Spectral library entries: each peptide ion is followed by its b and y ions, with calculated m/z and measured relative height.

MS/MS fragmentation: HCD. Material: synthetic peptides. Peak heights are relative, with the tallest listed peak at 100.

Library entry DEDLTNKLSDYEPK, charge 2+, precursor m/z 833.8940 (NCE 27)
147.11 4 y(1)
244.17 100 y(2)
245.08 6 b(2)
360.10 31 b(3)
373.21 5 y(3)
473.19 7 b(4)
536.27 38 y(4)
574.24 7 b(5)
597.80 7 y(10)^2
651.30 4 y(5)
654.35 24 y(11)^2
688.28 2 b(6)
711.86 22 y(12)^2
738.33 18 y(6)
776.38 20 y(13)^2
816.37 7 b(7)
851.41 24 y(7)
929.46 11 b(8)
979.51 10 y(8)
1016.49 4 b(9)
1093.55 15 y(9)
1131.52 27 b(10)
1194.60 17 y(10)
1294.58 3 b(11)
1422.71 2 y(12)
1423.62 24 b(12)

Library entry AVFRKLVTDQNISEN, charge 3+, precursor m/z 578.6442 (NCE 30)
133.06 100 y(1)
171.11 7 b(2)
262.10 8 y(2)
318.18 3 b(3)
349.14 8 y(3)
407.77 3 b(7)^2
515.81 8 b(9)^2
579.84 12 b(10)^2
602.38 3 b(5)
636.86 48 b(11)^2
693.40 19 b(12)^2
715.46 5 b(6)
736.91 14 b(13)^2
801.44 13 b(14)^2
814.53 9 b(7)
915.58 2 b(8)
1030.60 8 b(9)
1158.66 3 b(10)
1272.71 2 b(11)

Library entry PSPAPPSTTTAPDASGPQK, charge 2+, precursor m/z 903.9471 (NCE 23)
185.09 2 b(2)
282.14 2 b(3)
353.18 35 b(4)
450.23 5 b(5)
516.28 1 y(5)
587.31 8 y(6)
727.86 100 y(15)^2
735.37 3 b(8)
799.39 8 y(8)
811.90 91 y(17)^2
855.42 11 y(18)^2
870.43 3 y(9)
937.46 2 b(10)
971.48 3 y(10)
1008.50 6 b(11)
1072.53 3 y(11)
1220.58 6 b(13)
1357.66 6 y(14)
1454.71 26 y(15)

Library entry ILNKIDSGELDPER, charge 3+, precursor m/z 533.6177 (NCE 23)
175.12 4 y(1)
201.11 12 y(3)^2
227.18 33 b(2)
258.62 5 y(4)^2
315.17 13 y(5)^2
341.22 3 b(3)
349.22 2 b(6)^2
379.69 2 y(6)^2
392.73 1 b(7)^2
401.21 78 y(3)
408.20 1 y(7)^2
421.24 2 b(8)^2
451.71 2 y(8)^2
469.31 3 b(4)
485.76 24 b(9)^2
516.24 51 y(4)
542.31 8 b(10)^2
582.40 3 b(5)
599.82 16 b(11)^2
629.33 32 y(5)
629.82 5 y(11)^2
686.84 100 y(12)^2
697.42 4 b(6)
743.38 44 y(13)^2
758.37 4 y(6)
784.46 2 b(7)
815.39 3 y(7)
841.48 5 b(8)
902.42 2 y(8)
970.52 24 b(9)
1017.45 3 y(9)
1130.53 3 y(10)
1198.63 2 b(11)

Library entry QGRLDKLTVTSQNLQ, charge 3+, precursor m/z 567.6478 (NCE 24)
147.08 100 y(1)
228.14 2 b(4)^2
260.16 15 y(2)
406.24 3 b(7)^2
456.77 3 b(8)^2
506.30 5 b(9)^2
556.82 3 b(10)^2
570.30 3 b(5)
600.34 5 b(11)^2
664.37 22 b(12)^2
690.34 3 y(6)
698.39 3 b(6)
721.39 80 b(13)^2
777.93 72 b(14)^2

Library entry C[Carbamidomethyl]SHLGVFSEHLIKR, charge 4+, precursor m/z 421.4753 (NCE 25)
175.12 15 y(1)
249.61 1 b(4)^2
265.19 2 y(4)^2
278.12 13 b(5)^2
294.84 1 y(7)^3
303.21 5 y(2)
327.66 3 b(6)^2
333.72 21 y(5)^2
343.87 18 y(8)^3
385.13 17 b(3)
385.51 3 b(10)^3
395.90 2 y(10)^3
398.25 10 y(6)^2
416.30 16 y(3)
423.20 3 b(11)^3
433.59 2 y(11)^3
441.76 72 y(7)^2
479.28 7 y(12)^3
498.21 3 b(4)
508.29 18 y(13)^3
515.30 100 y(8)^2
529.38 16 y(4)
555.23 24 b(5)
564.83 16 y(9)^2
577.76 4 b(10)^2
593.34 32 y(10)^2
649.88 7 y(11)^2
654.30 18 b(6)
666.44 7 y(5)
795.48 3 y(6)
801.37 2 b(7)
882.52 4 y(7)
1029.58 1 y(8)

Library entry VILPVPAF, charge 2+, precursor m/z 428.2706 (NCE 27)
166.09 100 y(1)
213.16 37 b(2)
237.12 12 y(2)
326.24 15 b(3)
334.18 75 y(3)
423.30 24 b(4)
522.36 43 b(5)
530.30 7 y(5)
643.38 15 y(6)
690.45 9 b(7)

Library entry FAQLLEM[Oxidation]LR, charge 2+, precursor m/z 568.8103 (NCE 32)
175.12 12 y(1)
219.11 40 b(2)
288.20 9 y(2)
339.19 13 y(5)^2
347.17 61 b(3)
395.73 2 y(6)^2
435.24 21 y(3)
459.76 3 y(7)^2
460.26 11 b(4)
564.28 72 y(4)
573.34 1 b(5)
677.37 100 y(5)
790.45 78 y(6)
918.51 31 y(7)
989.54 12 y(8)

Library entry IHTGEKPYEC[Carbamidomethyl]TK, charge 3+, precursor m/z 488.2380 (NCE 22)
147.11 1 y(1)
251.15 28 b(2)
352.20 3 b(3)
399.18 17 y(6)^2
463.23 1 y(7)^2
463.74 1 b(8)^2
537.23 2 y(4)
538.26 3 b(5)
556.26 9 y(9)^2
606.78 100 y(10)^2
658.80 1 b(11)^2
666.36 4 b(6)
675.31 8 y(11)^2
700.30 3 y(5)
797.35 9 y(6)

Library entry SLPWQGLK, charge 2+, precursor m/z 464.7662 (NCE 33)
147.11 11 y(1)
201.12 14 b(2)
260.20 2 y(2)
317.22 11 y(3)
364.71 100 y(6)^2
445.28 21 y(4)
631.36 44 y(5)
728.41 81 y(6)